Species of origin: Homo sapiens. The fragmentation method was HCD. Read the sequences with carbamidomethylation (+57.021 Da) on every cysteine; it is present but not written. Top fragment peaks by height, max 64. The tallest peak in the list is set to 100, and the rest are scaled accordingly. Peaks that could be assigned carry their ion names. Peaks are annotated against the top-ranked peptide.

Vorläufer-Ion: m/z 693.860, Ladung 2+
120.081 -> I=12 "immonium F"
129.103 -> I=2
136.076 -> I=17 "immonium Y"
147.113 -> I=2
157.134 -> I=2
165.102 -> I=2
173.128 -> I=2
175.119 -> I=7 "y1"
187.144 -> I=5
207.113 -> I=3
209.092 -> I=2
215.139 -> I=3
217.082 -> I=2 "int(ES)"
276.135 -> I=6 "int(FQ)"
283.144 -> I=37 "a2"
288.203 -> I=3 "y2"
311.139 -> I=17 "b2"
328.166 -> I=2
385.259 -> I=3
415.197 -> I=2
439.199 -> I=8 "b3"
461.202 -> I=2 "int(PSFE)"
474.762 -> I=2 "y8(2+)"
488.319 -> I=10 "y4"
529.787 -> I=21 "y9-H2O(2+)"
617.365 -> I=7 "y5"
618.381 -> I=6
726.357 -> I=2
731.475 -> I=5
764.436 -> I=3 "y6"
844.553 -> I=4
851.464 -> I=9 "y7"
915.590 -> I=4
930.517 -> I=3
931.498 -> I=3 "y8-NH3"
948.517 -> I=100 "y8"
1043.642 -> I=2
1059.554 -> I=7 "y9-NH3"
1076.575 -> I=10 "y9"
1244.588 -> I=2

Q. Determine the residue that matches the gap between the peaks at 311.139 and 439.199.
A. Between the peaks lies a gap of 128.060, matching glutamine (Q), for which the residue mass is 128.059.

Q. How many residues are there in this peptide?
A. Residues: 11.

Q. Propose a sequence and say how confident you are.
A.
#1 YFQPSFESLIR, probability 99%

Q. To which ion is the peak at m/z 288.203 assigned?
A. Peak m/z 288.203 -> y2: the last 2 residues (IR), charge 1+.